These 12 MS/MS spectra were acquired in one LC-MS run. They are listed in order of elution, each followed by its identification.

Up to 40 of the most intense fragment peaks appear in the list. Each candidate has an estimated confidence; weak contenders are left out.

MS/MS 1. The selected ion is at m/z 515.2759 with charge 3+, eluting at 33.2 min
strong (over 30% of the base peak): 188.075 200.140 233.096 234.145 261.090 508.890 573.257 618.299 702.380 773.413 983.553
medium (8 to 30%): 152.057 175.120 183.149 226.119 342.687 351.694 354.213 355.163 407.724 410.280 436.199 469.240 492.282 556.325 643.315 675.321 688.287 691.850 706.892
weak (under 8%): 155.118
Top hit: METAKPIAPQKDSK (0.99)
Molecular formula: C66H114N18O22S; Precursor error: -1.1 ppm; Protein's organism: Ruegeria pomeroyi
Fragment annotation:
  200.140 internal-AK
  226.119 internal-PQ
  233.096 a2
  234.145 y2
  261.090 b2
  342.687 y6-18^2
  351.694 y6^2
  354.213 internal-PQK
  410.280 internal-AKPI
  469.240 internal-PQKD
  492.282 y9^2
  556.325 y10^2
  702.380 y6
  706.892 y13^2
  773.413 y7
  983.553 y9

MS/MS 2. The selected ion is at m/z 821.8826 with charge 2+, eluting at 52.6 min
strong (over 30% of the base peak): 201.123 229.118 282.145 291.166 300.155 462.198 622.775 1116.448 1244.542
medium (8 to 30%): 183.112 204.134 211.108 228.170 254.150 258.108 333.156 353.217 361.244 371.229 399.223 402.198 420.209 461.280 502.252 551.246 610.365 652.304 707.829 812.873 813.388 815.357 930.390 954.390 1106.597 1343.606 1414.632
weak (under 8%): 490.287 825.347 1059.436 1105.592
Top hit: EVAVKGEDYTMESGK (0.99)
Molecular formula: C69H111N17O27S; Precursor error: -3.0 ppm; Protein's organism: Ruegeria pomeroyi
Fragment annotation:
  201.123 a2
  204.134 y2
  211.108 b2-18
  228.170 internal-VK
  229.118 b2
  282.145 b3-18
  291.166 y3
  300.155 b3
  371.229 a4
  399.223 b4
  402.198 y4-18
  420.209 y4
  551.246 y5
  622.775 y11^2
  707.829 y13^2
  812.873 precursor-18^2
  815.357 y7
  930.390 y8
  1059.436 y9
  1116.448 y10
  1244.542 y11
  1343.606 y12

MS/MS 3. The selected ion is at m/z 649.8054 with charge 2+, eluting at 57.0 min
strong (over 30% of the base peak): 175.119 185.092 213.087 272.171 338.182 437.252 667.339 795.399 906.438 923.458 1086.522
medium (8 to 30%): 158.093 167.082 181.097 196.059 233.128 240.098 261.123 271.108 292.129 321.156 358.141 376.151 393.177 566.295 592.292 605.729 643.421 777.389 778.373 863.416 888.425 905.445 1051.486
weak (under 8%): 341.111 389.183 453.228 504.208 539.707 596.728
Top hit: DPYQQTEVYR (0.99)
Molecular formula: C57H83N15O20; Precursor error: +1.8 ppm; Protein's organism: Ruegeria pomeroyi
Fragment annotation:
  158.093 y1-17
  175.119 y1
  185.092 a2
  213.087 b2
  233.128 internal-PY-28
  261.123 internal-PY
  292.129 internal-YQ
  321.156 y2-17
  338.182 y2
  358.141 b3-18
  376.151 b3
  389.183 internal-PYQ
  437.252 y3
  453.228 y7-18^2
  504.208 b4
  566.295 y4
  592.292 y9^2
  667.339 y5
  777.389 y6-18
  778.373 y6-17
  795.399 y6
  905.445 y7-18
  906.438 y7-17
  923.458 y7
  1086.522 y8

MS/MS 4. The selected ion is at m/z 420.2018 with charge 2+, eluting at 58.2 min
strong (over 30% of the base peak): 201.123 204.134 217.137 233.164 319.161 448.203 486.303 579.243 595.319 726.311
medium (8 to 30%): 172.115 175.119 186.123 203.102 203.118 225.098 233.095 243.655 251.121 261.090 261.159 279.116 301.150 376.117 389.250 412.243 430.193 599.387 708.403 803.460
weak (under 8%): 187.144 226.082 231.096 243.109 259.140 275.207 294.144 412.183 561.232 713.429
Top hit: LFMEDGK (0.99)
Molecular formula: C37H58N8O12S; Precursor error: -0.5 ppm; Protein's organism: Ruegeria pomeroyi
Fragment annotation:
  186.123 y2-18
  204.134 y2
  233.095 internal-ME-28
  233.164 a2
  251.121 internal-FM-28
  261.090 internal-ME
  261.159 b2
  279.116 internal-FM
  301.150 y3-18
  319.161 y3
  376.117 internal-MED
  430.193 y4-18
  448.203 y4
  561.232 y5-18
  579.243 y5
  726.311 y6

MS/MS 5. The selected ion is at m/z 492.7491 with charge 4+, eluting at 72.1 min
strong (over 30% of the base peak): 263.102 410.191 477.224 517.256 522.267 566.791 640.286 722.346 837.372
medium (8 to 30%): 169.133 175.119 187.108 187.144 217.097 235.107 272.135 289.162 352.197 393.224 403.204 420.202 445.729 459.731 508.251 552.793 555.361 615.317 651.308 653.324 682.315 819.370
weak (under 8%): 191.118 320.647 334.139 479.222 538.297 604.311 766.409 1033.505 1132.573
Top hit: TLHSTQHLDVPVYGMNR (0.99)
Molecular formula: C85H134N26O26S; Precursor error: -0.5 ppm; Protein's organism: Ruegeria pomeroyi
Fragment annotation:
  175.119 y1
  187.144 a2
  272.135 y2-17
  289.162 y2
  320.647 y5^2
  352.197 b3
  403.204 b7^2
  410.191 y7-17^2
  420.202 y3
  459.731 y8-17^2
  477.224 y4
  508.251 b9-18^2
  517.256 b9^2
  522.267 b5-18
  566.791 b10^2
  615.317 b11^2
  640.286 y5
  651.308 b6-17
  1033.505 b9
  1132.573 b10

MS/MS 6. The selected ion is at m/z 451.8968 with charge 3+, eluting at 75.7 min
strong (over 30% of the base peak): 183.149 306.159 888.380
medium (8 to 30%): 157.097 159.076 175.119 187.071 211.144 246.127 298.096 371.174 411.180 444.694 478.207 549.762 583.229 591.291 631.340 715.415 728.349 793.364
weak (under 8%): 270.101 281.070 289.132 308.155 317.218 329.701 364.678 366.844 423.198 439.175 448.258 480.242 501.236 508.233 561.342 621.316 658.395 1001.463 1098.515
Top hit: VGVPIC[Carbamidomethyl]HLGDMR (0.99)
Molecular formula: C57H96N18O16S2; Precursor error: -0.5 ppm; Protein's organism: Ruegeria pomeroyi
Fragment annotation:
  157.097 b2
  175.119 y1
  183.149 internal-PI-28
  211.144 internal-PI
  270.101 internal-C[Carbamidomethyl]H-28
  289.132 y2-17
  298.096 internal-C[Carbamidomethyl]H
  306.159 y2
  364.678 y6^2
  366.844 y9^3
  371.174 internal-PIC[Carbamidomethyl]
  411.180 internal-IC[Carbamidomethyl]H
  423.198 internal-HLGD
  444.694 y7^2
  478.207 y4
  501.236 y8^2
  508.233 internal-PIC[Carbamidomethyl]H
  549.762 y9^2
  591.291 y5
  621.316 internal-PIC[Carbamidomethyl]HL
  728.349 y6
  888.380 y7
  1001.463 y8
  1098.515 y9
Probable co-eluting peptide: DAGPLMGLK, 2+, precursor 451.24. Ions: b2 187.071, y3 317.218, y4 448.258, y5 561.342, y6 658.395, y7 715.415

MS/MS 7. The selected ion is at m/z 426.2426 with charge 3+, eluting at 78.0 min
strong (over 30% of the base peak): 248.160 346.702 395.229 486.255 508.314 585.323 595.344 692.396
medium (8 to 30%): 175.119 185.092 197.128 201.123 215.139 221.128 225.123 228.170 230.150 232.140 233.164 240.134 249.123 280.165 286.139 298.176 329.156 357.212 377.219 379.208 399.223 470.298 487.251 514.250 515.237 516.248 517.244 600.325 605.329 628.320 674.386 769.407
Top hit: VKELDPSIFTK (0.99)
Molecular formula: C59H97N13O18; Precursor error: -1.2 ppm; Protein's organism: Ruegeria pomeroyi
Fragment annotation:
  185.092 internal-PS
  201.123 internal-SI
  221.128 internal-FT-28
  228.170 b2
  230.150 y2-18
  248.160 y2
  249.123 internal-FT
  298.176 y5^2
  346.702 y6^2
  357.212 b3
  377.219 y3-18
  395.229 y3
  470.298 b4
  486.255 internal-KELD
  508.314 y4
  585.323 b5
  595.344 y5
  674.386 y6-18
  692.396 y6
  769.407 b7

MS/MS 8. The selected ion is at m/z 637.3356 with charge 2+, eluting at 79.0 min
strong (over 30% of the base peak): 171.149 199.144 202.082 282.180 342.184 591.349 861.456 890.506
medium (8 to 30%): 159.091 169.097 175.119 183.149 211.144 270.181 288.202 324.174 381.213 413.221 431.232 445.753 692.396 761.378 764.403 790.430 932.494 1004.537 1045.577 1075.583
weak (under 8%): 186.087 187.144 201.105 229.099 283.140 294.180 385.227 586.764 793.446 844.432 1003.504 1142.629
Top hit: MPLAPGQYQLR (0.90)
Molecular formula: C57H92N16O15S; Precursor error: -6.5 ppm; Protein's organism: Ruegeria pomeroyi
Fragment annotation:
  175.119 y1
  201.105 a2
  229.099 b2
  282.180 internal-PLA
  283.140 internal-PGQ
  288.202 y2
  324.174 b3-18
  342.184 b3
  385.227 a4
  413.221 b4
  431.232 y7^2
  764.403 y6
  844.432 y7-17
  861.456 y7
  932.494 y8
  1045.577 y9
  1142.629 y10
Probable co-eluting peptide: VVANPTTPLSFK, 2+, precursor 637.36. Ions: b2 199.144, b3 270.181, y2 294.180, y3 381.213, y5 591.349, y6 692.396, y7 793.446, y9 1004.537, y10 1075.583

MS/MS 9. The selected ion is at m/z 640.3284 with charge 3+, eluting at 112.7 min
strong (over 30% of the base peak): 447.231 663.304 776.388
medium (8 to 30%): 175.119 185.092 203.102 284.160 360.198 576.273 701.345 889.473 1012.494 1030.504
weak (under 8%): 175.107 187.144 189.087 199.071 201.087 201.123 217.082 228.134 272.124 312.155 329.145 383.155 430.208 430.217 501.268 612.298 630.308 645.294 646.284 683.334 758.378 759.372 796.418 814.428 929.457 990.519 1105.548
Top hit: TTVQAEALDTLLSESGQR (0.99)
Molecular formula: C79H135N23O32; Precursor error: -0.5 ppm; Protein's organism: Ruegeria pomeroyi
Fragment annotation:
  175.107 a2
  175.119 y1
  185.092 b2-18
  189.087 internal-DT-28
  199.071 internal-DT-18
  201.087 internal-AE
  201.123 internal-TV
  203.102 b2
  217.082 internal-DT
  228.134 internal-VQ
  272.124 internal-AEA
  284.160 b3-18
  329.145 internal-QAE
  360.198 y3
  430.208 y4-17
  447.231 y4
  501.268 b5
  576.273 y5
  612.298 b6-18
  630.308 b6
  645.294 y6-18
  646.284 y6-17
  663.304 y6
  683.334 b7-18
  701.345 b7
  758.378 y7-18
  776.388 y7
  796.418 b8-18
  814.428 b8
  889.473 y8
  929.457 b9
  990.519 y9
  1012.494 b10-18
  1030.504 b10
  1105.548 y10

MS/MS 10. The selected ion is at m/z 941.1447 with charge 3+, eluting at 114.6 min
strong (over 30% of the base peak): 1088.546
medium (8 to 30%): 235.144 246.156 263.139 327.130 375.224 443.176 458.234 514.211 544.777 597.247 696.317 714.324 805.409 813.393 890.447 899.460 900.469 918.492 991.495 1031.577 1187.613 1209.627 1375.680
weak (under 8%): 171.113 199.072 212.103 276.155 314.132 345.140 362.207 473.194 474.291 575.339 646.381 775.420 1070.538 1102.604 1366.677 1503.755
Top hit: YVVTGDGLLIAGSEAGMVPTDEATVVEK (0.99)
Molecular formula: C123H201N29O44S; Precursor error: +0.7 ppm; Protein's organism: Ruegeria pomeroyi
Fragment annotation:
  171.113 internal-GL
  235.144 a2
  263.139 b2
  276.155 y2
  314.132 internal-PTD
  345.140 internal-AGSE
  362.207 b3
  375.224 y3
  443.176 internal-PTDE
  474.291 y4
  514.211 internal-PTDEA
  544.777 y10^2
  575.339 y5
  646.381 y6
  775.420 y7
  805.409 b8
  890.447 y8
  918.492 b9
  991.495 y9
  1031.577 b10
  1070.538 y10-18
  1088.546 y10
  1102.604 b11
  1187.613 y11
  1375.680 y13
  1503.755 b16

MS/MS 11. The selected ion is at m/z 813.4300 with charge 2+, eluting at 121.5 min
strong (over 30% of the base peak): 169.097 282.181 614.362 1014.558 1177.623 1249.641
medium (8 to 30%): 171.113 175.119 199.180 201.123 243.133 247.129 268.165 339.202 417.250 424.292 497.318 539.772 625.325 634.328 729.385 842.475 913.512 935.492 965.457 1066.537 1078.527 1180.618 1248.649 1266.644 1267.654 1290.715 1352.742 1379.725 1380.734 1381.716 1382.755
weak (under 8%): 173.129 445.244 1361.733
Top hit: AVIGRPPEDMLSLLD (0.90)
Molecular formula: C71H120N18O23S; Precursor error: -2.5 ppm; Protein's organism: Ruegeria pomeroyi
Fragment annotation:
  171.113 b2
  247.129 y2
  445.244 internal-MLSL
  497.318 b5
  935.492 b9
  1066.537 b10
  1248.649 b12-18
  1266.644 b12
  1361.733 b13-18
  1379.725 b13

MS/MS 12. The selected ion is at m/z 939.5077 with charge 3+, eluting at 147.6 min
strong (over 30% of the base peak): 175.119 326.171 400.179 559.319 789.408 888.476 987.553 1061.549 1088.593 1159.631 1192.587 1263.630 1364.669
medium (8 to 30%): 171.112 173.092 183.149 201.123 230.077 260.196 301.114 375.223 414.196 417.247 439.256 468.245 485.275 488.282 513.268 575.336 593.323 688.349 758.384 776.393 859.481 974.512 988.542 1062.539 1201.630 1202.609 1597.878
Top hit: TAIGTFGGALASTAPIDLATVVTEAALER (0.90)
Molecular formula: C124H206N32O42; Precursor error: +1.6 ppm; Protein's organism: Ruegeria pomeroyi
Fragment annotation:
  173.092 b2
  175.119 y1
  201.123 internal-TV
  326.171 internal-PID
  417.247 y3
  439.256 internal-PIDL
  485.275 y9-18^2
  488.282 y4
  559.319 y5
  758.384 b9-18
  776.393 b9
  789.408 y7
  888.476 y8
  987.553 y9
  1088.593 y10
  1159.631 y11
  1201.630 b14-18
  1597.878 y15
Probable co-eluting peptide: VADNITAMSDGNLTVDLK, 2+, precursor 938.97. Ions: b2 171.112, y2 260.196, y3 375.223, b5 513.268, y5 575.336, y9 974.512, y10 1061.549, y11 1192.587, y12 1263.630, y13 1364.669

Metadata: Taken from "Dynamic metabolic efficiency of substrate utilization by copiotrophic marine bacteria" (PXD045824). The study's record names Alteromonas macleodii and Ruegeria pomeroyi DSS-3. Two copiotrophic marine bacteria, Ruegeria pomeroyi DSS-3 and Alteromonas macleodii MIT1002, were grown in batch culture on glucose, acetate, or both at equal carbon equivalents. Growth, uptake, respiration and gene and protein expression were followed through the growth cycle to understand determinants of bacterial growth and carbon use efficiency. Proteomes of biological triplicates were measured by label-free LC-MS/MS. Conditions of this sample: strain: DSS-3; material: cells; medium: acetate. The protease used was trypsin. These spectra were measured on Orbitrap Fusion.